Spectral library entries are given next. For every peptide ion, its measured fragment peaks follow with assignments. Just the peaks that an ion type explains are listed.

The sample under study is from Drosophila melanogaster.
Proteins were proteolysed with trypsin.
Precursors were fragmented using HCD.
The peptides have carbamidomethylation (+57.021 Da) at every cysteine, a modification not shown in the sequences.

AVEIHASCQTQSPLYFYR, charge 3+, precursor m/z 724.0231
[101.072, 14] imm Q
[110.072, 31] imm H
[120.081, 40] imm F
[133.044, 14] imm C(cam)
[136.076, 26] imm Y
[143.119, 43] a2
[171.114, 34] b2
[175.120, 39] y1
[338.182, 18] y2
[380.193, 13] EIH internal
[429.730, 14] y6++
[485.254, 15] y3
[621.337, 10] b6
[648.318, 29] y4
[761.400, 21] y5
[858.456, 100] y6
[945.489, 52] y7
[996.459, 11] b9
[1073.545, 27] y8
Confidence in the match: very strong

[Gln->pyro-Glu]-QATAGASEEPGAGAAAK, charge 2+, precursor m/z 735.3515
[129.103, 27] y1-H2O
[130.087, 13] y1-NH3
[147.114, 19] y1
[216.098, 11] GAS internal
[218.151, 10] y2
[226.120, 11] PGA internal
[284.126, 16] b3
[289.188, 16] y3
[327.168, 9] a4
[337.152, 25] b4-H2O
[355.163, 32] b4
[394.173, 23] b5-H2O
[412.184, 94] b5
[417.248, 15] y5
[425.216, 17] PGAGAA internal
[483.221, 24] b6
[570.257, 11] b7
[642.360, 100] y8
[753.392, 13] y9-H2O
[771.402, 25] y9
[900.444, 20] y10
[987.482, 67] y11
[1058.517, 14] y12
Confidence in the match: very strong

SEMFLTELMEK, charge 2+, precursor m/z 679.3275
[102.056, 29] imm E
[104.054, 32] imm M
[120.082, 100] imm F
[129.103, 49] y1-H2O
[130.087, 17] y1-NH3
[147.114, 35] y1
[189.088, 60] a2
[217.083, 89] b2
[348.124, 27] b3
[407.197, 20] y3
[649.325, 19] y5
[750.373, 49] y6
[863.459, 63] y7
[1010.527, 31] y8
[1141.568, 20] y9
Confidence in the match: very strong